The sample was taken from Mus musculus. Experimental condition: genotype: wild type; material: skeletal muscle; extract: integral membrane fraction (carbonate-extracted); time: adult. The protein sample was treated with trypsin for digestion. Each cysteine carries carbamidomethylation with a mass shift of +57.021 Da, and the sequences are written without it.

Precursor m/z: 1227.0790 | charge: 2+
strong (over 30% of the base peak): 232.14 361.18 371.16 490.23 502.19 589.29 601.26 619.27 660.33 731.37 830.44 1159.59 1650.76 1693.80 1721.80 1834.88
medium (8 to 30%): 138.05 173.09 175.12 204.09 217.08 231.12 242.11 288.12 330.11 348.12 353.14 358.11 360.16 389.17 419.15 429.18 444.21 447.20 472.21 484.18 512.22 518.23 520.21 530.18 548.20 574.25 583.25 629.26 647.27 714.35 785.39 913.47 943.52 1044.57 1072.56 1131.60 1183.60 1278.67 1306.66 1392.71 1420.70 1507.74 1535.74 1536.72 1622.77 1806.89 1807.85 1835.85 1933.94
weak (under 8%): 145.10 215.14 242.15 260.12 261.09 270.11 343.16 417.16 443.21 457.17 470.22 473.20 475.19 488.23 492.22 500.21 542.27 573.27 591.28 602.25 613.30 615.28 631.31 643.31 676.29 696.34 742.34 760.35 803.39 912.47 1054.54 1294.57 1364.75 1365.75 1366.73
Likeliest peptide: TASEMVLADDNFST(fo)IVAAVEEGR (prob. 55%) or TASEMVLADDNFS(fo)TIVAAVEEGR (prob. 35%)
Measured neutral mass: 2452.143 Da
Labelled peaks, assuming the first:
175.12 y1
232.14 y2
361.18 y3
490.23 y4
589.29 y5
660.33 y6
731.37 y7
830.44 y8
943.52 y9
1072.56 y10
1159.59 y11
1306.66 y12
1420.70 y13
1535.74 y14
1650.76 y15
1721.80 y16
1834.88 y17
1933.94 y18
173.09 b2
260.12 b3
389.17 b4
520.21 b5
619.27 b6
803.39 b8
1294.57 b12
473.20 y4-NH3
643.31 y6-NH3
1054.54 y10-H2O
242.11 b3-H2O
371.16 b4-H2O
502.19 b5-H2O
601.26 b6-H2O
714.35 b7-H2O
785.39 b8-H2O
145.10 a2
492.22 a5
591.28 a6
217.08 int. SE
231.12 int. MV
242.15 int. VAA
261.09 int. EM
270.11 int. ASE-H2O
288.12 int. ASE
330.11 int. SEM-H2O
348.12 int. SEM
360.16 int. EMV